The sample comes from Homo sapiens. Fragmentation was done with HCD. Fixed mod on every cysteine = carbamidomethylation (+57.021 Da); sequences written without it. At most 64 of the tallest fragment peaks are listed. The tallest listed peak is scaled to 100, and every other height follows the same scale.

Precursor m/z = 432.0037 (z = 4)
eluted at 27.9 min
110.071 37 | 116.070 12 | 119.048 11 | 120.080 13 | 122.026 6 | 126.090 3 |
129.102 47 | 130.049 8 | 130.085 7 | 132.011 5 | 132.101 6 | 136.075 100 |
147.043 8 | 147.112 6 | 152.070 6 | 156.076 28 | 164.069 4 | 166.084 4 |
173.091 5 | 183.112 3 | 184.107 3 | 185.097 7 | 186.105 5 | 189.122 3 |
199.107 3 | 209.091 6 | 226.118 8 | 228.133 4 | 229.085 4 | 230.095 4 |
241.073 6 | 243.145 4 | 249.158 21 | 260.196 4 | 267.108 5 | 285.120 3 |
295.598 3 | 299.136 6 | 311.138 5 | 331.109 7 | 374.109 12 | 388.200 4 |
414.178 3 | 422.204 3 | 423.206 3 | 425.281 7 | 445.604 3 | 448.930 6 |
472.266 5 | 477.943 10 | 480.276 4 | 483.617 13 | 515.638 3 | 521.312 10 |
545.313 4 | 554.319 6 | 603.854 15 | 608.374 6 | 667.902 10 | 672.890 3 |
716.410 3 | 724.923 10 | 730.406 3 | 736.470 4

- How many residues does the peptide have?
  A total of 14 residues.

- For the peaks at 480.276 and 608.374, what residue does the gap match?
  It works out to 128.098, which fits lysine (K) (residue mass 128.095).

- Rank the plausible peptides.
  YINKVEELKKKYGI
Confidence: 0.99
Could also be: none close

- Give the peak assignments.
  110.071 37 unknown | 116.070 12 unknown | 119.048 11 unknown | 120.080 13 unknown | 122.026 6 unknown | 126.090 3 unknown |
129.102 47 unknown | 130.049 8 unknown | 130.085 7 unknown | 132.011 5 unknown | 132.101 6 y1 | 136.075 100 Y immonium |
147.043 8 unknown | 147.112 6 unknown | 152.070 6 unknown | 156.076 28 unknown | 164.069 4 unknown | 166.084 4 unknown |
173.091 5 unknown | 183.112 3 unknown | 184.107 3 unknown | 185.097 7 unknown | 186.105 5 unknown | 189.122 3 y2 |
199.107 3 unknown | 209.091 6 unknown | 226.118 8 unknown | 228.133 4 unknown | 229.085 4 unknown | 230.095 4 unknown |
241.073 6 unknown | 243.145 4 unknown | 249.158 21 a2 | 260.196 4 unknown | 267.108 5 unknown | 285.120 3 unknown |
295.598 3 unknown | 299.136 6 unknown | 311.138 5 unknown | 331.109 7 unknown | 374.109 12 unknown | 388.200 4 unknown |
414.178 3 unknown | 422.204 3 unknown | 423.206 3 unknown | 425.281 7 y7++ | 445.604 3 y11+++ | 448.930 6 unknown |
472.266 5 unknown | 477.943 10 unknown | 480.276 4 y4 | 483.617 13 y12+++ | 515.638 3 unknown | 521.312 10 y13+++ |
545.313 4 y9-H2O++ | 554.319 6 y9++ | 603.854 15 y10++ | 608.374 6 y5 | 667.902 10 y11++ | 672.890 3 unknown |
716.410 3 y12-NH3++ | 724.923 10 y12++ | 730.406 3 unknown | 736.470 4 y6

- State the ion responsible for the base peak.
  m/z: 136.075 | Ion: Y immonium | Description: the immonium ion of tyrosine

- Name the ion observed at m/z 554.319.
  m/z 554.319, ion y9++, the last 9 residues (EELKKKYGI), charge 2+.

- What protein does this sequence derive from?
  Acyl-CoA-binding protein (DBI, P07108), residues 74 to 87.

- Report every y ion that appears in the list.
  y1, y2, y4, y5, y6, y7, y9, y10, y11, y12 and y13.